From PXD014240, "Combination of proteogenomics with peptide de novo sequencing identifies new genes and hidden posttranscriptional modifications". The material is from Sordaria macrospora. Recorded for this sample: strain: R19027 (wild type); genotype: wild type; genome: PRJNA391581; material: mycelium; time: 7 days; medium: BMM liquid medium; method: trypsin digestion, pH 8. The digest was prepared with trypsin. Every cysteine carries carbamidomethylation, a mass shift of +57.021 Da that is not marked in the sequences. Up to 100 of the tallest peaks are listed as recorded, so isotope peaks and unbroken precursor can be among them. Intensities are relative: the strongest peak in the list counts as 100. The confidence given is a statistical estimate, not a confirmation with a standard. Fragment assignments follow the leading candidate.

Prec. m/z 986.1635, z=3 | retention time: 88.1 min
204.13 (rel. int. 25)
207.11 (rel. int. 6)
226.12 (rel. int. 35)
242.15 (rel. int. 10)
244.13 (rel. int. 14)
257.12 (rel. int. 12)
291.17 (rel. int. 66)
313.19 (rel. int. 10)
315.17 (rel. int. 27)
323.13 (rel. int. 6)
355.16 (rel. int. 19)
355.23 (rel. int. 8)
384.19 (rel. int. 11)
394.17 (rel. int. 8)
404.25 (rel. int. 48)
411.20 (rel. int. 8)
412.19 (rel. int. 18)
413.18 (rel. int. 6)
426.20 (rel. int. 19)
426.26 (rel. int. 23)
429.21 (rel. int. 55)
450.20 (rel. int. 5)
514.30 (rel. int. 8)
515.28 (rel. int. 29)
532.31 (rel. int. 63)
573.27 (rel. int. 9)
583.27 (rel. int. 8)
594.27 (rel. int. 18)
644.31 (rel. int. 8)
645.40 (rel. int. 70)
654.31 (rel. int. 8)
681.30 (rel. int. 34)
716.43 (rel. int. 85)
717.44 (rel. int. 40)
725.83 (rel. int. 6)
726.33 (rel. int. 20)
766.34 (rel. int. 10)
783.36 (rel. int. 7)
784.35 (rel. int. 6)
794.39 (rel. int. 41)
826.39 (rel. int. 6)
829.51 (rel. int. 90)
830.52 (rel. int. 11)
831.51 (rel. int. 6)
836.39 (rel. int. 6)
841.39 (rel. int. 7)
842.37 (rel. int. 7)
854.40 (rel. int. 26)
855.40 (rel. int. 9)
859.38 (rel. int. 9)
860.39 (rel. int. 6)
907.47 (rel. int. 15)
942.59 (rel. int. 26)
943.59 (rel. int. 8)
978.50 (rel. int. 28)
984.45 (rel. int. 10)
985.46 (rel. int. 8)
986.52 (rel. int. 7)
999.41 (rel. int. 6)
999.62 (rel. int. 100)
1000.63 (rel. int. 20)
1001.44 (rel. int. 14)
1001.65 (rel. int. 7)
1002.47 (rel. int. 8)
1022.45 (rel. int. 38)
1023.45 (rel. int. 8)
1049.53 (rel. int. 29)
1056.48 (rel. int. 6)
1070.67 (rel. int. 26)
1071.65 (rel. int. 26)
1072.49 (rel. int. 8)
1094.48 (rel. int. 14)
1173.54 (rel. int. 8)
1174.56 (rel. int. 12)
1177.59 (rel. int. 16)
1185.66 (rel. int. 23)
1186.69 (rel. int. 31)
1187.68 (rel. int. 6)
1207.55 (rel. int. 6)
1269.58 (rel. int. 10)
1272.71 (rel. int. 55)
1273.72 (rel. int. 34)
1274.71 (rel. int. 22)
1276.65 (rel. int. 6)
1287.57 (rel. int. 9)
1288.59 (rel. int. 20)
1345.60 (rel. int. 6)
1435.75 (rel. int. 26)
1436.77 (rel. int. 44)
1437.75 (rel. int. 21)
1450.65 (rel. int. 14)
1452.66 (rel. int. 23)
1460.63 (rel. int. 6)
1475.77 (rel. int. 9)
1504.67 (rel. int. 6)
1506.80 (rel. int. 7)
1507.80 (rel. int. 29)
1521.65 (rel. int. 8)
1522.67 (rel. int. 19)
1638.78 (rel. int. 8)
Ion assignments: 291.17 = y3 +SGK | 404.25 = y4 +I | 532.31 = y5 +Q | 645.40 = y6 +I | 716.43 = y7 +A | 829.51 = y8 +L | 942.59 = y9 +L | 999.62 = y10 +G | 1070.67 = y11 +A | 1185.66 = y12 +D | 1272.71 = y13 +S | 1435.75 = y14 +Y | 1506.80 = y15 +A | 978.50 = y19++ | 244.13 = b3 +ATA | 315.17 = b4 +A | 429.21 = b5 +N | 583.27 = b7 +PG | 654.31 = b8 +A | 783.36 = b9 +E | 854.40 = b10 +A | 1072.49 = b12 +FA | 1173.54 = b13 +T | 1287.57 = b14 +N | 1450.65 = b15 +Y | 514.30 = y5-H2O | 515.28 = y5-NH3 | 226.12 = b3-H2O | 411.20 = b5-H2O | 412.19 = b5-NH3 | 766.34 = b9-NH3 | 836.39 = b10-H2O | 984.45 = b11-NH3 | 1269.58 = b14-H2O | 1504.67 = b16-NH3 | 242.15 = int. IQ | 257.12 = int. AAN | 313.19 = int. AIQ | 355.16 = int. PGAE | 355.23 = int. IQI | 426.20 = int. PGAEA | 450.20 = int. ATNY | 573.27 = int. PGAEAF | 830.52 = y8 13C | 855.40 = b10 13C | 943.59 = y9 13C | 1000.63 = y10 13C | 1273.72 = y13 13C
Candidate: ATAANPGAEAFATNYAYSDAGLLAIQISGK
Match confidence: 0.99
Calculated mass: 2955.4614 Da
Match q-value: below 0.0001
Species: Sordaria macrospora
Order not shown by the fragments: A1-A3, P6-G7, S28-K30